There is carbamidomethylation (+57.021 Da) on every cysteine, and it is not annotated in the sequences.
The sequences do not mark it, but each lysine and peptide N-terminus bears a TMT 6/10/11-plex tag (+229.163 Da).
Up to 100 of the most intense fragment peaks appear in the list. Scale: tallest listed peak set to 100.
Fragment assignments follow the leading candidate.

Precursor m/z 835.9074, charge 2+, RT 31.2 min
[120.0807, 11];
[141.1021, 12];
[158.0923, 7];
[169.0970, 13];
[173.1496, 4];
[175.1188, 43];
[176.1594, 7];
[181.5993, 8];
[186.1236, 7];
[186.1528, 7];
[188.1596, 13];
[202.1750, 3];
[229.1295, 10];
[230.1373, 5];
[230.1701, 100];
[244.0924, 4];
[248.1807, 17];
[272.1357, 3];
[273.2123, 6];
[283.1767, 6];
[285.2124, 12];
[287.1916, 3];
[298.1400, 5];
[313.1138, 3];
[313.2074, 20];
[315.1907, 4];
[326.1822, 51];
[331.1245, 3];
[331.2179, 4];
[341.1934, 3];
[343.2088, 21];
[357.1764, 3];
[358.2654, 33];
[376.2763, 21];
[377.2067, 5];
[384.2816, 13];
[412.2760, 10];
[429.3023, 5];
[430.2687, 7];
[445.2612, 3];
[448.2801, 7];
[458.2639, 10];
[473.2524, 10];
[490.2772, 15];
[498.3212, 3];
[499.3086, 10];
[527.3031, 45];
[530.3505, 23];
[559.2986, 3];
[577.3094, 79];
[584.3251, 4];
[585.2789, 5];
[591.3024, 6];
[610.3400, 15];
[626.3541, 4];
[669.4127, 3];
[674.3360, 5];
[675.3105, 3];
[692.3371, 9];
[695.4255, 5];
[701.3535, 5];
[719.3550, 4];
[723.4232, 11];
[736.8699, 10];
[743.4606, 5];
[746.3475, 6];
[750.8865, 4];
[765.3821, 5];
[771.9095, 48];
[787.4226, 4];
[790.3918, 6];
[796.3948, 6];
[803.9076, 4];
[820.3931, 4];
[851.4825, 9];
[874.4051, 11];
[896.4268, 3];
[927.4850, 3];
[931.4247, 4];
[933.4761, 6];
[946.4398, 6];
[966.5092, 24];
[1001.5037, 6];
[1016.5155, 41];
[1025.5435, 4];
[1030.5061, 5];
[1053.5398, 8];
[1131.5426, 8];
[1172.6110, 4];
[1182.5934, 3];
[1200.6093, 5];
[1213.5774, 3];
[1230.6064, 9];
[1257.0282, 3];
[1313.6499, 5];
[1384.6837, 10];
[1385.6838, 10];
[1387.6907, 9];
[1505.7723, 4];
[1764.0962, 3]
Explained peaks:
ion	m/z
intact tag	230.17
y5	577.31
y3-17	326.18
b3-64	527.30
y1	175.12
y9-64	1016.52
y3	343.21
y4	490.28
imm F	120.08
y4-17	473.25
y2-17	229.13
b2-64	412.28
b2-18	458.26
y11-64	1230.61
y6	692.34
y10-64	1131.54
y1-17	158.09
a2	448.28
y8	933.48
b3	591.30
b1	377.21
b4-64	674.34
b7-64	1030.51
precursor-64^2+	803.91
y7	820.39
b5-64	787.42
internal QDS-18	313.11
y6-17	675.31
internal LQD	357.18
internal QDS	331.12
y5-18	559.30
Proposed peptides:
  M(ox)VDM(ox)LQDSFPAR, secure
Molecular formula: C68[13C]4H116N17[15N]O23S2
Error: -0.3 ppm
Share of listed intensity explained: 49%
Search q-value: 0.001
Organism: Rattus norvegicus
Precursor neutral mass: 1669.800 Da
Residues the ladder does not order: V2-D3, P10-A11

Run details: Source organism: Rattus norvegicus. Conditions of this sample: material: whole brain. Peptides were generated by digestion with trypsin. Acquisition: HCD on Orbitrap Fusion.